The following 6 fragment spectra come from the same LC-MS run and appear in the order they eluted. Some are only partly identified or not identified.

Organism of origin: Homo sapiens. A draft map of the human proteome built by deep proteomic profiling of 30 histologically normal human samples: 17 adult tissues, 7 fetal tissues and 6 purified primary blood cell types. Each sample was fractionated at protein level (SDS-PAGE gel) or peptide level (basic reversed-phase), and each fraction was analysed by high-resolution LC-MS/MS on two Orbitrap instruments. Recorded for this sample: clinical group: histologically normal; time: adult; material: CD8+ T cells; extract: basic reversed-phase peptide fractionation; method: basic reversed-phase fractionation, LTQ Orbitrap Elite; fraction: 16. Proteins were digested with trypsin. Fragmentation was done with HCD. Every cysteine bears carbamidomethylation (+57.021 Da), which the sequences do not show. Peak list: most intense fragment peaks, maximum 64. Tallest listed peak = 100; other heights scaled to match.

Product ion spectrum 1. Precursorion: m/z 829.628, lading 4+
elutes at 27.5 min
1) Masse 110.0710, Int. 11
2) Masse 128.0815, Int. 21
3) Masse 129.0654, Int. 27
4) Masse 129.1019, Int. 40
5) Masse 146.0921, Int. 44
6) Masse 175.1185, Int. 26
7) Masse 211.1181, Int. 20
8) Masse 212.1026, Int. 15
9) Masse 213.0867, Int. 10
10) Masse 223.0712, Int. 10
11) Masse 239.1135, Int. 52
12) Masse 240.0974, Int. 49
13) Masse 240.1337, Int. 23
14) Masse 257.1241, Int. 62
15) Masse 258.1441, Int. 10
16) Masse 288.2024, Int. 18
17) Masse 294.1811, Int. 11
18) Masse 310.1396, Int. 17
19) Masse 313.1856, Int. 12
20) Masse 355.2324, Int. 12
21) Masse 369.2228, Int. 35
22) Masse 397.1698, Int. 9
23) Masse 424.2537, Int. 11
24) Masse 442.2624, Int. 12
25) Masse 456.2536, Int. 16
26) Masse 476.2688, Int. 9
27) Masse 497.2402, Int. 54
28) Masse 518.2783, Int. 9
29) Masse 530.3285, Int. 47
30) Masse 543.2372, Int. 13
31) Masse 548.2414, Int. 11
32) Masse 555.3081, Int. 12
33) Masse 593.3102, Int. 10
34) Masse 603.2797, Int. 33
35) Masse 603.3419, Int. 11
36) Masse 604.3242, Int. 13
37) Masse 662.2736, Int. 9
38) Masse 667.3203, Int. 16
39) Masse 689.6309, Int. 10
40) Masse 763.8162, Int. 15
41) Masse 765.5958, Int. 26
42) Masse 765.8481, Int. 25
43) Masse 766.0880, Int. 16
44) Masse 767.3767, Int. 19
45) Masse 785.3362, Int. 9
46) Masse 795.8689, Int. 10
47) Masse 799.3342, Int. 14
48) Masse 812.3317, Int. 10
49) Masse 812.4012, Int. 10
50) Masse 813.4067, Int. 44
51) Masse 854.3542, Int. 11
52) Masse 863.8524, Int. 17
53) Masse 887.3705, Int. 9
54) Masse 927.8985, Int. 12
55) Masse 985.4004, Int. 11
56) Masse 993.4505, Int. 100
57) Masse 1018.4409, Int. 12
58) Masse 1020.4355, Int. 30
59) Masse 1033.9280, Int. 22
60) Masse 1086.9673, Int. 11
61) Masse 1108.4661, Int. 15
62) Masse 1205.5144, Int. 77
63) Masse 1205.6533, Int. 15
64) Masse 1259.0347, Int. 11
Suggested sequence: QQPPN(+0.98)SFSQQHSETQGAEKPDPESSHSPPR
Posterior probability: 0.40
Not ruled out: QQPPNSFSQQ(+0.98)HSETQGAEKPDPESSHSPPR, 0.15; QQPPNSFSQ(+0.98)QHSETQGAEKPDPESSHSPPR, 0.15; QQPPNSFSQQHSETQ(+0.98)GAEKPDPESSHSPPR, 0.10
Too few site-determining ions to place the modification firmly.
Marked peaks, taking the likeliest candidate:
110.0710: Imm-H
175.1185: y1
239.1135: b2-H2O
240.0974: b2-NH3
257.1241: b2
310.1396: internal PPN(+0.98)
369.2228: y3
397.1698: internal PPN(+0.98)S
456.2536: y4
497.2402: y9^2
548.2414: b5-H2O
593.3102: y5
603.2797: y11^2
662.2736: internal PN(+0.98)SFSQ
667.3203: y12^2
765.5958: y28^4
765.8481: y28^4+i
767.3767: y7
795.8689: y15^2
799.3342: b14^2

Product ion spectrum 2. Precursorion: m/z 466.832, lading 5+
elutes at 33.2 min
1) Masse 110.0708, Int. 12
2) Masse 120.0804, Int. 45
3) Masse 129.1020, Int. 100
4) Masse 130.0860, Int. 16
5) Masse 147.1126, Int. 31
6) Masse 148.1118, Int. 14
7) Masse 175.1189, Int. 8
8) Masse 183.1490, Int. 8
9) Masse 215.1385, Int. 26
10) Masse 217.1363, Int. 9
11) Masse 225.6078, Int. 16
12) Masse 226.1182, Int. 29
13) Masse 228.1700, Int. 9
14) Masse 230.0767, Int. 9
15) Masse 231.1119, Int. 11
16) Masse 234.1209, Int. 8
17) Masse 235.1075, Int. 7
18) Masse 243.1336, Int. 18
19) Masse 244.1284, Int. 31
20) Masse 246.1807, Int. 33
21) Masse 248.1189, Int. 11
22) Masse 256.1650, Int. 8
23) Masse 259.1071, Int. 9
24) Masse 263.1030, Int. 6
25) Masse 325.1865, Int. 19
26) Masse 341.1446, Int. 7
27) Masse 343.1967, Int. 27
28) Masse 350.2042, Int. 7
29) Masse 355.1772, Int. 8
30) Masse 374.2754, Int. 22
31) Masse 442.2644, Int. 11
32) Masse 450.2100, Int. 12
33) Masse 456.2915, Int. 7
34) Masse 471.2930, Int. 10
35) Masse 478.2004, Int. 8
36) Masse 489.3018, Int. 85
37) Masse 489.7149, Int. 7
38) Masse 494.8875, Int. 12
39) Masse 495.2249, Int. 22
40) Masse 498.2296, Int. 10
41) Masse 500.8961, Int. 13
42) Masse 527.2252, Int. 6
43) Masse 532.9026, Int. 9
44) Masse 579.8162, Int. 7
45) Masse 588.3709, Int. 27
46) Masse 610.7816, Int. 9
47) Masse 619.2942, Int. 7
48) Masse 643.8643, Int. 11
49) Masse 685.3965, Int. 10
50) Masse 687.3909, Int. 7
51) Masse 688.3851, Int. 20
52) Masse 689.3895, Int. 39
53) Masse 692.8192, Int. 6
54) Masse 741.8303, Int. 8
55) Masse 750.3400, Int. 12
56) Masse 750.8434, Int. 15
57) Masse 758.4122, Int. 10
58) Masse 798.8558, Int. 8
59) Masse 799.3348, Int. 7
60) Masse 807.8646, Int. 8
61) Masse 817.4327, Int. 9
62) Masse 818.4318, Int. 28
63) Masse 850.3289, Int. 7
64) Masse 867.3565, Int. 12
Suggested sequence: KN(+0.98)NHQEDKIEFDNEVDKVK
Posterior probability: 0.55
Not ruled out: KNN(+0.98)HQEDKIEFDNEVDKVK, 0.40
Too few site-determining ions to place the modification firmly.
Marked peaks, taking the likeliest candidate:
110.0708: Imm-H
120.0804: Imm-F
129.1020: y1-H2O
130.0860: y1-NH3
147.1126: y1
215.1385: internal IE-CO
226.1182: b2-H2O
228.1700: y2-H2O
230.0767: internal N(+0.98)N
235.1075: internal FD-CO
243.1336: internal IE
244.1284: b2
246.1807: y2
248.1189: b4^2
263.1030: internal FD
341.1446: b3-NH3
343.1967: internal VDK
350.2042: y6-H2O^2
374.2754: y3
442.2644: internal VDKV
471.2930: y4-H2O
478.2004: b4-NH3
489.3018: y4
489.7149: b8-NH3^2
495.2249: b4
498.2296: b8^2
588.3709: y5
610.7816: b10-NH3^2
619.2942: b10^2
741.8303: b12-NH3^2
750.3400: b12^2
750.8434: b12^2+i
798.8558: b13-NH3^2
850.3289: b7-NH3
867.3565: b7

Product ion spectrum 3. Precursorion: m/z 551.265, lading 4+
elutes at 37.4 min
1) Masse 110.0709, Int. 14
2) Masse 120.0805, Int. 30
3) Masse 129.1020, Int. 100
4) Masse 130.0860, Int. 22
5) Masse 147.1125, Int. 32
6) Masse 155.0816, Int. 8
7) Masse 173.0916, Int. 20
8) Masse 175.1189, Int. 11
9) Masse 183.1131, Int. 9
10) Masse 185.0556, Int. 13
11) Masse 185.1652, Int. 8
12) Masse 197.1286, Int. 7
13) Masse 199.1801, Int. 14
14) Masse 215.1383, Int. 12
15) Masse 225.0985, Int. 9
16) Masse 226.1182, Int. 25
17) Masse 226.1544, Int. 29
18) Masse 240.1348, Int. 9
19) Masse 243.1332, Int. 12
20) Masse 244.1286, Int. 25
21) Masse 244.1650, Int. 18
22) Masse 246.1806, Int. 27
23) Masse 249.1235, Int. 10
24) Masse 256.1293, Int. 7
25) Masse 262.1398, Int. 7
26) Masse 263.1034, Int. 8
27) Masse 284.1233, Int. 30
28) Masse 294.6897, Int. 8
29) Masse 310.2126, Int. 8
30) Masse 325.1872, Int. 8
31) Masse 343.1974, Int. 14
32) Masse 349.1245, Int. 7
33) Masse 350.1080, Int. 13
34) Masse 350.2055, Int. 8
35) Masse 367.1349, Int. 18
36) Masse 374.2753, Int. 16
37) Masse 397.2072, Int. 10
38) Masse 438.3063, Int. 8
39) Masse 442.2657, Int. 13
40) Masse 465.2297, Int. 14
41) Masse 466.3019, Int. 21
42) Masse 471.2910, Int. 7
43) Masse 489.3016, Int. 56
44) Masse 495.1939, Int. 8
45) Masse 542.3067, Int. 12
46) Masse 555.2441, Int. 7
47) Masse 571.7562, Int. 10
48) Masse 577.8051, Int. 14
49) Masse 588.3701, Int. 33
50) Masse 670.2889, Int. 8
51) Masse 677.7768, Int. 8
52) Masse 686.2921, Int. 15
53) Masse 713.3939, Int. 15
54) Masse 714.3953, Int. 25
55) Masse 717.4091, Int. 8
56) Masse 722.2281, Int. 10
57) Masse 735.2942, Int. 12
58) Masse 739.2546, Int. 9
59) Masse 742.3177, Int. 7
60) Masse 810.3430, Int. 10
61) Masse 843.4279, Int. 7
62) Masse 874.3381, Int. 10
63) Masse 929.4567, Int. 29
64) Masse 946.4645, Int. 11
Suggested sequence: N(+0.98)NHQEDKIEFDNEVDKVK
Posterior probability: 0.60
Not ruled out: NN(+0.98)HQEDKIEFDNEVDKVK, 0.40
Too few site-determining ions to place the modification firmly.
Marked peaks, taking the likeliest candidate:
110.0709: Imm-H
120.0805: Imm-F
129.1020: y1-H2O
130.0860: y1-NH3
147.1125: y1
246.1806: y2
294.6897: y5^2
343.1974: internal VDK
349.1245: b3-H2O
350.1080: b3-NH3
350.2055: y6-H2O^2
367.1349: b3
374.2753: y3
442.2657: internal VDKV
465.2297: y8-NH3^2
471.2910: y4-H2O
489.3016: y4
495.1939: b4
555.2441: b9^2
588.3701: y5
677.7768: b11-NH3^2
686.2921: b11^2
717.4091: y6
929.4567: y8-NH3

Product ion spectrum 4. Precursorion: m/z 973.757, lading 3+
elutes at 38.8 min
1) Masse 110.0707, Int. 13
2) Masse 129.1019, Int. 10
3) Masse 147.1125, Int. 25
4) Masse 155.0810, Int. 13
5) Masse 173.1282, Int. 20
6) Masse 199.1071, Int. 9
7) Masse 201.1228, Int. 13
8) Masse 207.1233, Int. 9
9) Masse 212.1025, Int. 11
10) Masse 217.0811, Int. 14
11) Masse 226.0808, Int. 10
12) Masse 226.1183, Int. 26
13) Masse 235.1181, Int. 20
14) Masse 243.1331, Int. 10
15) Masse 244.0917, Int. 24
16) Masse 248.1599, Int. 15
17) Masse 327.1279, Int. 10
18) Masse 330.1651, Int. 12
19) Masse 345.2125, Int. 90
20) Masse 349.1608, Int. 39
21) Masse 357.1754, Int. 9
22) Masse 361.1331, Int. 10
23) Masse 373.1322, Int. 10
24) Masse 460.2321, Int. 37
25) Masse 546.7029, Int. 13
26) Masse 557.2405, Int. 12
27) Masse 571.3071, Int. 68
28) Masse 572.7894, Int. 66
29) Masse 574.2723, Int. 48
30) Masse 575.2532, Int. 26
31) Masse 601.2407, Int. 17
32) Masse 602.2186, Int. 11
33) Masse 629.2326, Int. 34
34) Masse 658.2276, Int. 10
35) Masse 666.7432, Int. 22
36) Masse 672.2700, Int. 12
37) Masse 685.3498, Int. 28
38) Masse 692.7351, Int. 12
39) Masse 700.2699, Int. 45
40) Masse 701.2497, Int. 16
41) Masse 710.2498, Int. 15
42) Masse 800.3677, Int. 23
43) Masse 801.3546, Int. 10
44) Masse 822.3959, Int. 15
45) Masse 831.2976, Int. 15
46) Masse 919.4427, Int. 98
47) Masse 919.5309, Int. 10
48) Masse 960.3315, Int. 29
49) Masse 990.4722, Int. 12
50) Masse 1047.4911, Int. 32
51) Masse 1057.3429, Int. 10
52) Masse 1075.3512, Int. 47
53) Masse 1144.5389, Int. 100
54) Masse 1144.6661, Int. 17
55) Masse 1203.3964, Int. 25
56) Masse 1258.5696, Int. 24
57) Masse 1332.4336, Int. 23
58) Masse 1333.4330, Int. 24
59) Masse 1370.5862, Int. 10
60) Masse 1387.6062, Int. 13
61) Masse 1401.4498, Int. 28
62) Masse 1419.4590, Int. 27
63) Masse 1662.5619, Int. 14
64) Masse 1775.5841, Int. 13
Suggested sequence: TDSGMHAMEDQESLENPGAPHNPEPTK
Posterior probability: 0.99
Modified residues: none
Share of listed intensity explained: 47%
Cleavages seen: 13 of 26
Marked peaks:
110.0707: Imm-H
129.1019: y1-H2O
147.1125: y1
217.0811: b2
226.1183: internal PGA
248.1599: y2
330.1651: internal ESL
345.2125: y3
349.1608: internal PHN
357.1754: internal LEN
361.1331: b4
373.1322: internal EDQ
460.2321: y8^2
571.3071: y5
572.7894: y11^2
574.2723: internal PGAPHN
575.2532: internal PHNPE
601.2407: a6
602.2186: b11^2
629.2326: b6
658.2276: b12-NH3^2
666.7432: b12^2
672.2700: a7
685.3498: y6
700.2699: b7
701.2497: b13-H2O^2

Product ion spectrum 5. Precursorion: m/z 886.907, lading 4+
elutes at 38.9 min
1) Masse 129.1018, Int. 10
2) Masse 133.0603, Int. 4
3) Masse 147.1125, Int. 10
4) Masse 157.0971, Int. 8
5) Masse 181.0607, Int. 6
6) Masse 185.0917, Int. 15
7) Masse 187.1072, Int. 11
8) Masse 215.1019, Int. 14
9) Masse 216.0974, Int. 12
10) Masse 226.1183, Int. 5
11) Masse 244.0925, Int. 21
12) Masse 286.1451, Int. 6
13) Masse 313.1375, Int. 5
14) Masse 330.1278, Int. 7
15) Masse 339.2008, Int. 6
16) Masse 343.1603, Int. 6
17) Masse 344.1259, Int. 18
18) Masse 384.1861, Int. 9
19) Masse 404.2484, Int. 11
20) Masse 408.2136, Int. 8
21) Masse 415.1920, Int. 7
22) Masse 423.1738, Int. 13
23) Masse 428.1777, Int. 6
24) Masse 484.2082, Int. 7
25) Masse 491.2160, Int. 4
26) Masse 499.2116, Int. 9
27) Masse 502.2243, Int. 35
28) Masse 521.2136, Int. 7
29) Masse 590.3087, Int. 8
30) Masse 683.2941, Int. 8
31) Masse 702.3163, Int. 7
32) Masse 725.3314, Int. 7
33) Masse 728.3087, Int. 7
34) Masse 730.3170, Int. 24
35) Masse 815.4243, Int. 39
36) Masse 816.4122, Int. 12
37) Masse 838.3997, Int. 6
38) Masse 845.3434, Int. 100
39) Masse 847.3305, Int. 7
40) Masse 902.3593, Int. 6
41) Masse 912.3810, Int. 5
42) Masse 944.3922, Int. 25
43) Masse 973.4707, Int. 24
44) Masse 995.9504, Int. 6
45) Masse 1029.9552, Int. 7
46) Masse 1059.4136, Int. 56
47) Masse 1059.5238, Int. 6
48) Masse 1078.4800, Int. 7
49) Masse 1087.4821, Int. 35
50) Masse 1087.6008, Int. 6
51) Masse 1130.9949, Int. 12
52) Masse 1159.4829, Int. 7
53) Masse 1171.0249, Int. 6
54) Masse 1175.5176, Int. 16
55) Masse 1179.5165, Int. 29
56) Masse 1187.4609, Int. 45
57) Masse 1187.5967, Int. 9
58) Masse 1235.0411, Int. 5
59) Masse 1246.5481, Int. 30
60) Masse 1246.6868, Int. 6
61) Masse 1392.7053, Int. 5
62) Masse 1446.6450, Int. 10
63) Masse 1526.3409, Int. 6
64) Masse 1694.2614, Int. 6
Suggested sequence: REESPMDVDQPSPSAQDTQSIASDGTPQGEKEK
Posterior probability: 0.90
Modified residues: none
Share of listed intensity explained: 41%
Cleavages seen: 10 of 32
Marked peaks:
129.1018: y1-H2O
147.1125: y1
330.1278: internal DVD
343.1603: internal VDQ
344.1259: internal PMD
384.1861: internal PSAQ
404.2484: y3
408.2136: y7^2
415.1920: b3
423.1738: b7^2
428.1777: internal DQPS
484.2082: b4-H2O
499.2116: internal PSAQD
502.2243: b4
521.2136: b9-H2O^2
590.3087: y5
702.3163: a6
725.3314: y21^3
730.3170: b6
815.4243: y7
838.3997: y16^2
845.3434: b7
1171.0249: y23-NH3^2

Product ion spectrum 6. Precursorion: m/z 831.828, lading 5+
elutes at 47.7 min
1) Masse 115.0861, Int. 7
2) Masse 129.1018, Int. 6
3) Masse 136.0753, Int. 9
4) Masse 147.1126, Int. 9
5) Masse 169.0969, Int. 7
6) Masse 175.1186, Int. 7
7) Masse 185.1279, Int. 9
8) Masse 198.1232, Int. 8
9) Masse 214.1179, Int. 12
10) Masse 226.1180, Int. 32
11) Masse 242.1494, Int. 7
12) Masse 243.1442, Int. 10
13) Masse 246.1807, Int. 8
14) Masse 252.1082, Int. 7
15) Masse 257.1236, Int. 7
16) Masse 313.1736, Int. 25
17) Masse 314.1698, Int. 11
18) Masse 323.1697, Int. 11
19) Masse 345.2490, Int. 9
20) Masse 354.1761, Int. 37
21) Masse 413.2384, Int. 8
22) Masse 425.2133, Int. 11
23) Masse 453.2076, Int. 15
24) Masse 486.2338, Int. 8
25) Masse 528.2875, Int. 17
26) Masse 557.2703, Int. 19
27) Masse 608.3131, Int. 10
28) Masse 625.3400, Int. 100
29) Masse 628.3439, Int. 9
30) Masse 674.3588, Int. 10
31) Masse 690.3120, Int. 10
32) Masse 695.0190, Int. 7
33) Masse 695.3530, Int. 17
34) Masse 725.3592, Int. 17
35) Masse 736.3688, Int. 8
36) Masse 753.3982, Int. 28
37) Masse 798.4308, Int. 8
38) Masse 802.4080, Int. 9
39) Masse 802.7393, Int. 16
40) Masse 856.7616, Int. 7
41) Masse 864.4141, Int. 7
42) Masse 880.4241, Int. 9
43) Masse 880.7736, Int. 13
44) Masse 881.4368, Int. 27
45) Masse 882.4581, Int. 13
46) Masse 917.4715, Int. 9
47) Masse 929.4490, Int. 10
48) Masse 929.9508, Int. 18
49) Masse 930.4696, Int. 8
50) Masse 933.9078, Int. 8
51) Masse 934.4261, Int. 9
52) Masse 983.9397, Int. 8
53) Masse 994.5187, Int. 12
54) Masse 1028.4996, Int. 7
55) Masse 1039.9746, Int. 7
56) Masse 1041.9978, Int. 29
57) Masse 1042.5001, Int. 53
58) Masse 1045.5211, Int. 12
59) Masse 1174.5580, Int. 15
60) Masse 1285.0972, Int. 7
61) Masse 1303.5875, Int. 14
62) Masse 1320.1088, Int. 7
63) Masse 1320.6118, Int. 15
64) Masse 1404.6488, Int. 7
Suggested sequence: LSDHPPTLPLQQHQHQPQPPQYAPAPQQLQQPPQQR via the M+1 peak
Posterior probability: 0.20
Not ruled out: LSDHPPTLPLQQHQ(+0.98)HQPQPPQYAPAPQQLQQPPQQR, 0.15; LSDHPPTLPLQQHQHQ(+0.98)PQPPQYAPAPQQLQQPPQQR, 0.15; LSDHPPTLPLQ(+0.98)QHQHQPQPPQYAPAPQQLQQPPQQR, 0.15
Marked peaks, taking the likeliest candidate:
136.0753: Imm-Y
175.1186: y1
313.1736: y5^2
323.1697: internal PQP
354.1761: internal QPQ
425.2133: a4
453.2076: b4
486.2338: internal PPQY
528.2875: y4
557.2703: internal PPQYA
608.3131: y5-NH3
625.3400: y5
674.3588: y11^2
695.0190: b18^3
695.3530: b18^3+i
736.3688: y6-NH3
753.3982: y6
802.4080: b21^3
802.7393: b21^3+i
856.7616: b22^3